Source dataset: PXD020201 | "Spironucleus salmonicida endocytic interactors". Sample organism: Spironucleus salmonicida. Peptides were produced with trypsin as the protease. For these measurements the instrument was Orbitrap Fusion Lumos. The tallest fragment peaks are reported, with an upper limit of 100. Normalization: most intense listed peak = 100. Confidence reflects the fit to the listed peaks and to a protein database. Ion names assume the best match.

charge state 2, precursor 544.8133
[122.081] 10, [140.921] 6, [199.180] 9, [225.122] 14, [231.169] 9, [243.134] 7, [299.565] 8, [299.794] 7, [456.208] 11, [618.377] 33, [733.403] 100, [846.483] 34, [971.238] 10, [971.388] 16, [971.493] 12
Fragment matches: y6 (618.38), y7 (733.40), y8 (846.48), b2 (243.13), b2-H2O (225.12)
Proposed peptides:
1. [Acetyl]-SLIDSASILK (90%)
PTMs: acetylation on the N-terminus | Formula: C48H85N11O17 | Precursor mass error: -0.4 ppm | Matched intensity: 66% | Bond coverage: 3 of 9 | From protein: 26S protease regulatory subunit 7 (SS50377_18180, V6LF52) | Precursor neutral mass: 1087.612 Da